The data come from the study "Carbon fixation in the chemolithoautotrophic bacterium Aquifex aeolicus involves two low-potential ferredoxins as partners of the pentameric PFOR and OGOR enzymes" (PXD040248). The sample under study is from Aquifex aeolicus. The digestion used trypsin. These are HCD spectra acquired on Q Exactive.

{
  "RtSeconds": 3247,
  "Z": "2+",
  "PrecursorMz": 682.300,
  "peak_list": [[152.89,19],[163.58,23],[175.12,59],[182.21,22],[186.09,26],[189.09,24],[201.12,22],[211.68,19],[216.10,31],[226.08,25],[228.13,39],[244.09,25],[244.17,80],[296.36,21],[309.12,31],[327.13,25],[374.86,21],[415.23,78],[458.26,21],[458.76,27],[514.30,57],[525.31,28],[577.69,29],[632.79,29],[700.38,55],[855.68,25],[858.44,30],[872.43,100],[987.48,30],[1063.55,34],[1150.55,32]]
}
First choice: ENTM[Oxidation]GDWVGNPK, probability 99%
Mods: oxidation on M4
Explained intensity: 44%
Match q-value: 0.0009
From protein: Outer membrane protein c (oprC, O66812)
Location: 456-467
Measured neutral mass: 1362.585 Da
Fragment assignments:
m/z 244.17: y2
m/z 415.23: y4
m/z 514.30: y5
m/z 700.38: y6
m/z 872.43: y8
m/z 244.09: b2
m/z 226.08: b2-18
m/z 327.13: b3-18
m/z 216.10: a2